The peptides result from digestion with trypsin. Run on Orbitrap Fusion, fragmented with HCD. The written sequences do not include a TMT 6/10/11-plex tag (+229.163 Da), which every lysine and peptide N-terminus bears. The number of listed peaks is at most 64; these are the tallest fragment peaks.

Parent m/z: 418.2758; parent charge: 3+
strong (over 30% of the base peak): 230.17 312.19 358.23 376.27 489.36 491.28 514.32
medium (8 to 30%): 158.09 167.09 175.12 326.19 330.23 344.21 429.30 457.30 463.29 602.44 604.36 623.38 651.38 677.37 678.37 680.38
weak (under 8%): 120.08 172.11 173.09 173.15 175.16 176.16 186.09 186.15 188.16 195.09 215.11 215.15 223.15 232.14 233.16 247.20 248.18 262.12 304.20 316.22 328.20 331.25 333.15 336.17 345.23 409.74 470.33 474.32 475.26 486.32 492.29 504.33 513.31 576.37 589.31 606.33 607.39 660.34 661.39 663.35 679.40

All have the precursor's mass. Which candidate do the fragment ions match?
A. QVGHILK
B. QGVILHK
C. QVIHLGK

Pick A, QVGHILK. The matched b and y ions number 8 for A, 3 for B and 3 for C.

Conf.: confident
What each peak is: 514.32 (b3); 489.36 (y2); 376.27 (y1); 358.23 (b1); 230.17 (cleaved tag); 457.30 (b2); 602.44 (y3); 651.38 (b4); 623.38 (a4); 330.23 (a1); 326.19 (b4^2); 167.09 (internal GH-CO); 429.30 (a2); 486.32 (a3); 195.09 (internal GH)